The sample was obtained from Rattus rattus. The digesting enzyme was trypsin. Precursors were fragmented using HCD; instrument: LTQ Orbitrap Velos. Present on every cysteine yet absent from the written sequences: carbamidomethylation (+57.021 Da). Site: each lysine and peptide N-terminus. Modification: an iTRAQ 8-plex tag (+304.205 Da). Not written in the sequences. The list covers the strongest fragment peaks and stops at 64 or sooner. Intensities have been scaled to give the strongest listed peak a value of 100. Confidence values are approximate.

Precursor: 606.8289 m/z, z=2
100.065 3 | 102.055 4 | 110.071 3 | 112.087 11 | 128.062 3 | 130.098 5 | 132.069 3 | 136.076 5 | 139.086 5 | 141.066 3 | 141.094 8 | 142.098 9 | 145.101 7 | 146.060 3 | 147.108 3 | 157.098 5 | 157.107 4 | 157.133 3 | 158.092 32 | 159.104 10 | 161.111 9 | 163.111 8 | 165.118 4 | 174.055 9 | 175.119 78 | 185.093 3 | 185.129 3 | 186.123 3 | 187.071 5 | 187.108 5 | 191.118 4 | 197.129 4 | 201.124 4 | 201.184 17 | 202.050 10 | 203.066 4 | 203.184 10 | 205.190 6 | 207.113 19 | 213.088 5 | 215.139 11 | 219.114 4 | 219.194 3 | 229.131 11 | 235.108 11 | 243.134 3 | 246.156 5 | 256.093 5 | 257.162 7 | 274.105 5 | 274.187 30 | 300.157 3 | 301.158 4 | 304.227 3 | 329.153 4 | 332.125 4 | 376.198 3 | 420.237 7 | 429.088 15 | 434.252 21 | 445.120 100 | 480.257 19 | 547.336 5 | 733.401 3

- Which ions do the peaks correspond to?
  175.12 [y1 +R]; 246.16 [y2 +A]; 480.26 [y4 +SF]; 434.25 [b1 +E]; 547.34 [b2 +L]; 733.40 [b4 +AD]; 157.11 [y1-18]; 158.09 [y1-17]; 229.13 [y2-17]; 376.20 [y3-17]; 256.09 [int ADS-18]; 274.11 [int ADS]; 300.16 [int LAD]; 102.06 [E immonium]; 112.09 [R-17 immonium]

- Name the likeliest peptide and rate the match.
  ELADSFAR (99%)

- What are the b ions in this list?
  b1, b2 and b4.

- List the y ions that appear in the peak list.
  y1, y2 and y4.

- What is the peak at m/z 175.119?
  The peak at m/z 175.119 is y1: the last residue (R), charge 1+.

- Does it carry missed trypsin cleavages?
  Missed cleavages: none.